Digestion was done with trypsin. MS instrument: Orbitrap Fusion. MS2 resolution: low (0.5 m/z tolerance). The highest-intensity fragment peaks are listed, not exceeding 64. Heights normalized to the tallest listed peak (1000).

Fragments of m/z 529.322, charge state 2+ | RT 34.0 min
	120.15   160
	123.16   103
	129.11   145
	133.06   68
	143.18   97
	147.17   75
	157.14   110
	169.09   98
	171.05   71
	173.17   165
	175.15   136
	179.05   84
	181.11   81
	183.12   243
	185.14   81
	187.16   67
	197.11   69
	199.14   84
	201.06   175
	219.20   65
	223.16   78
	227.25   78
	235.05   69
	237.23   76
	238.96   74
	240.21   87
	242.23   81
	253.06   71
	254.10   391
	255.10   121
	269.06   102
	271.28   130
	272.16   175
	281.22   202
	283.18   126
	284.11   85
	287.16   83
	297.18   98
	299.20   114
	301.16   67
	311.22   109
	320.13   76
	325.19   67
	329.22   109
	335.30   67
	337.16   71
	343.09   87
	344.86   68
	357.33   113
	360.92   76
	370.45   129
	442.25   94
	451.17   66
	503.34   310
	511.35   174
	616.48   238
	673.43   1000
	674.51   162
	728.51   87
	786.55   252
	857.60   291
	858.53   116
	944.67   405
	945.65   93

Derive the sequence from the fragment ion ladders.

The precursor, m/z 529.322 with charge state 2+, has neutral mass 1056.629 Da.

From a start of water plus a proton (19.018), the y ions read from the C-terminal end:
y1 175.15: +156.13 = R
y? 503.34: +328.19 = a stretch that the mass alone does not identify
y? 616.48: +113.14 = L/I
y? 673.43: +56.95 = G
y? 786.55: +113.12 = L/I
y? 857.60: +71.05 = A
y? 944.67: +87.07 = S
What is left from the last y ion to MH+: 112.97 = L/I

b ladder, starting at 1.007 for a proton, read from the N-terminus:
b2 201.06: +200.05 = a gap, perhaps A + E, or L/I + S, or T + V
b3 272.16: +71.10 = A
b5 442.25: +170.09 = a gap, perhaps A + V, or G + L/I

Together the steps give LSALGL[gap 328.19]R, with each open stretch written as its mass. Any L could be I.

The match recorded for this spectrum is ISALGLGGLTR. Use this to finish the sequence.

Gap 328.19 -> GGLT (328.175)
Total: 1056.629 Da calculated, 1056.629 Da from the precursor.

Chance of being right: 0.99
Ions assigned: y1-H2O = 157.14, a2 = 173.17, y1 = 175.15, b2-H2O = 183.12, b2 = 201.06, b3-H2O = 254.10, b3 = 272.16, y7^2 = 337.16, a4 = 357.33, b5 = 442.25, y5 = 503.34, y6 = 616.48, y7 = 673.43, y7 isotope = 674.51, y8 = 786.55, y9 = 857.60, y9 isotope = 858.53, y10 = 944.67, y10 isotope = 945.65